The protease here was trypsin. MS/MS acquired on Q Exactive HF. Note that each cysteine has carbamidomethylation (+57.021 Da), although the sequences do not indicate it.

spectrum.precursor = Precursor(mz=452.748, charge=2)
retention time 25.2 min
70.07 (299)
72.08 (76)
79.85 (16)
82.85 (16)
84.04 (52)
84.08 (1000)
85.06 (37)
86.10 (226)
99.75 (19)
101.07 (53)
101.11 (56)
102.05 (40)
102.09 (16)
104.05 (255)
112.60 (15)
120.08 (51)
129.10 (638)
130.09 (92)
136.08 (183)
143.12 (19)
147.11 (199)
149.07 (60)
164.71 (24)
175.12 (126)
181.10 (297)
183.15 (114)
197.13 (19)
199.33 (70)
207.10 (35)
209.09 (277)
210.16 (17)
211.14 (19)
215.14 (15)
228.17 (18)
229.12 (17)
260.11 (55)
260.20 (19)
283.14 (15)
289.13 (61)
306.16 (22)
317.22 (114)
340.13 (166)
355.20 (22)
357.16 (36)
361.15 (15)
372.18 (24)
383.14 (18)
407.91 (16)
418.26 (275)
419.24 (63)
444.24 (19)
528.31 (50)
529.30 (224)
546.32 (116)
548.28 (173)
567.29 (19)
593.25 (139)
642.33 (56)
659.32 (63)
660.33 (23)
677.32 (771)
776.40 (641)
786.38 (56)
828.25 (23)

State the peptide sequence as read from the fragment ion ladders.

Precursor m/z = 452.748, charge = 2+, neutral mass = 903.481 Da.

y series (read from the C-terminus; start 19.018, water plus a proton):
y1 175.12: +156.10 = R
y2 306.16: +131.04 = M
y3 419.24: +113.08 = L/I
y4 548.28: +129.04 = E
y5 677.32: +129.04 = E
y6 776.40: +99.08 = V
What remains between the final y ion and the whole peptide (MH+)? 128.09 = K

Match: KVEELMR, calculated mass 903.485 Da. The masses do not tell L from I, so that choice is not read from the ladders.

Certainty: 99%
Ions assigned:
y1	175.12
y2	306.16
y3	419.24
y4	548.28
y5	677.32
y6	776.40
b2	228.17
y2-17	289.13
y5-18	659.32
b2-18	210.16
b2-17	211.14
a1	101.11
prec-17^2+	444.24
internal-EEL	372.18
imm(V)	72.08
imm(E-18)	84.04
imm(K-17)	84.08
imm(L/I)	86.10
imm(E)	102.05
imm(M)	104.05